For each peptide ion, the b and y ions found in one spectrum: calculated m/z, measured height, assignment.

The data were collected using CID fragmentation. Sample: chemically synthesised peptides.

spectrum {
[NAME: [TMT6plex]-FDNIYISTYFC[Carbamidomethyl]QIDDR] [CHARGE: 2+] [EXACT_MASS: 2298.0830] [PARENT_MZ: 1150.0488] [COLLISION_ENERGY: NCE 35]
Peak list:
377.239|8 b_1
405.173|2 y_3
492.266|72 b_2
518.257|2 y_4
606.308|54 b_3
646.315|4 y_5
719.393|58 b_4
790.856|2 y_12++
806.346|10 y_6
882.456|97 b_5
953.415|22 y_7
961.933|8 y_15++
995.540|72 b_6
1082.572|19 b_7
1116.478|18 y_8
1183.620|9 b_8
1217.526|25 y_9
1304.558|100 y_10
1346.683|11 b_9
1417.642|51 y_11
1493.751|17 b_10
1580.705|74 y_12
1653.782|5 b_11
1693.789|13 y_13
1781.841|6 b_12
1807.832|58 y_14
1894.925|5 b_13
1922.859|14 y_15
}

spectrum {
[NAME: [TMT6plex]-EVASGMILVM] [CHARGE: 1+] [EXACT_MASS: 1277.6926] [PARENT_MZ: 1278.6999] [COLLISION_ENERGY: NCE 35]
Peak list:
458.281|4 b_2
529.318|5 b_3
616.350|5 b_4
673.372|11 b_5
804.412|35 b_6
917.496|59 b_7
1030.580|87 b_8
1129.649|100 b_9
}

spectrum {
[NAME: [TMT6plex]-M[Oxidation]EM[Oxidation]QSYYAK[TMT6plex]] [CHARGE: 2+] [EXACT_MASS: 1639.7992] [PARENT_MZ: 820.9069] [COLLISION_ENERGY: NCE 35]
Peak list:
376.276|82 y_1
377.206|29 b_1
387.223|4 y_4++
447.313|82 y_2
506.248|42 b_2
610.376|100 y_3
653.284|26 b_3
773.440|59 y_4
781.342|45 b_4
860.472|69 y_5
868.374|30 b_5
988.530|47 y_6
1031.438|26 b_6
1135.566|59 y_7
1194.501|30 b_7
1264.608|35 y_8
1265.538|54 b_8
}

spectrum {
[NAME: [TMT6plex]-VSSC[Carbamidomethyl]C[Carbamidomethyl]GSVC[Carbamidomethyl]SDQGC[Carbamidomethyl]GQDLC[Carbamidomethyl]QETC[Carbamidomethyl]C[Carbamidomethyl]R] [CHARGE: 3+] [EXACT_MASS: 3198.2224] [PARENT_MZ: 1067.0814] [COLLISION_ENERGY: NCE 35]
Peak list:
329.239|9 b_1
335.150|5 y_2
416.271|20 b_2
495.180|16 y_3
503.303|3 b_3
507.184|2 y_7++
563.726|2 y_8++
596.228|37 y_4
663.333|8 b_4
685.268|4 y_10++
713.779|16 y_11++
725.271|28 y_5
793.794|15 y_12++
822.305|54 y_13++
823.364|15 b_5
853.329|39 y_6
880.385|10 b_6
886.334|20 y_14++
943.848|18 y_15++
967.417|52 b_7
987.364|34 y_16++
1013.360|100 y_7
1116.913|8 y_18++
1126.444|21 y_8
1160.429|5 y_19++
1188.940|7 y_20++
1226.516|36 b_9
1241.471|40 y_9
1268.955|4 y_21++
1313.549|17 b_10
1348.971|2 y_22++
1369.529|6 y_10
1392.487|5 y_23++
1426.551|18 y_11
1428.576|16 b_11
1436.003|7 y_24++
1556.634|33 b_12
1586.581|4 y_12
1613.656|9 b_13
1643.603|5 y_13
1771.661|2 y_14
1773.686|13 b_14
1830.708|1 b_15
1958.766|4 b_16
1973.720|3 y_16
}

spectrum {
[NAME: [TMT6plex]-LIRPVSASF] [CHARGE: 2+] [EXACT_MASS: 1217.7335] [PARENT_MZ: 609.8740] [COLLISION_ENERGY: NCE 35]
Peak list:
253.118|22 y_2
343.254|30 b_1
355.250|6 b_4++
382.208|6 y_7++
404.784|11 b_5++
411.187|2 y_4
448.300|19 b_6++
456.338|20 b_2
483.819|32 b_7++
510.256|4 y_5
527.335|100 b_8++
612.439|1 b_3
709.492|1 b_4
763.410|18 y_7
808.561|6 b_5
876.494|42 y_8
895.593|5 b_6
966.630|12 b_7
1053.662|9 b_8
}

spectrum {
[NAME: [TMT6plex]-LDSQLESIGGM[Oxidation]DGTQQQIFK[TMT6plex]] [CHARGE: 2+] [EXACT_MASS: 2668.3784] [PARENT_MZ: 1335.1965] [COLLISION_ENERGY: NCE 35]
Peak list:
376.276|5 y_1
458.281|15 b_2
523.344|12 y_2
545.313|5 b_3
636.428|18 y_3
673.372|15 b_4
764.487|5 y_4
786.456|15 b_5
892.545|8 y_5
915.498|30 b_6
999.014|8 y_16++
1002.531|100 b_7
1020.604|8 y_6
1106.559|8 y_18++
1115.615|20 b_8
1121.652|8 y_7
1172.636|30 b_9
1178.673|73 y_8
1229.657|8 b_10
1293.700|18 y_9
1376.693|5 b_11
1440.735|2 y_10
1491.720|43 b_12
1497.757|8 y_11
1554.778|18 y_12
1649.789|2 b_14
1667.862|2 y_13
1754.894|12 y_14
}

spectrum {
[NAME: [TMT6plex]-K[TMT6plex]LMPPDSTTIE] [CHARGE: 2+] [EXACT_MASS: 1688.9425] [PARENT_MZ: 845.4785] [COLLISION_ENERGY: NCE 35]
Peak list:
570.846|91 b_6++
587.428|10 b_1
614.362|6 b_7++
665.299|26 y_6
700.512|17 b_2
715.410|100 b_9++
762.352|56 y_7
771.952|77 b_10++
859.404|53 y_8
928.605|3 b_4
990.445|4 y_9
1140.685|6 b_6
1227.717|3 b_7
1328.765|4 b_8
1429.812|3 b_9
}

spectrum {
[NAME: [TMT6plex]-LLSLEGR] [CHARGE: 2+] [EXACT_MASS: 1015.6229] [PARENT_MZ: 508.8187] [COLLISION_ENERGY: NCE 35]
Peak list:
175.119|4 y_1
232.140|67 y_2
343.254|13 b_1
361.183|1 y_3
456.338|10 b_2
474.267|3 y_4
543.370|11 b_3
561.299|8 y_5
656.454|15 b_4
674.383|21 y_6
785.497|100 b_5
842.518|10 b_6
}

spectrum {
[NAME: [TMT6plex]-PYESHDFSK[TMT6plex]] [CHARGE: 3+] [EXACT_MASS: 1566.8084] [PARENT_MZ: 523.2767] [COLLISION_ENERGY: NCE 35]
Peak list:
376.276|19 y_1
422.214|17 b_5++
431.735|10 y_5++
463.308|34 y_2
475.251|20 y_6++
479.727|100 b_6++
490.286|8 b_2
539.772|11 y_7++
553.261|18 b_7++
596.777|10 b_8++
610.376|45 y_3
619.329|30 b_3
621.304|4 y_8++
706.361|41 b_4
725.403|35 y_4
843.420|2 b_5
958.447|4 b_6
}

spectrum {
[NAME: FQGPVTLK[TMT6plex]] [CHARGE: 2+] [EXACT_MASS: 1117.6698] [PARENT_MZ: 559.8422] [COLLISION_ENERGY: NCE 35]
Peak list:
276.134|31 b_2
333.156|11 b_3
376.276|76 y_1
393.768|12 y_5++
422.279|58 y_6++
430.208|2 b_4
486.308|8 y_7++
489.360|47 y_2
529.277|20 b_5
590.407|49 y_3
630.325|11 b_6
689.476|6 y_4
743.409|16 b_7
786.529|25 y_5
843.550|100 y_6
}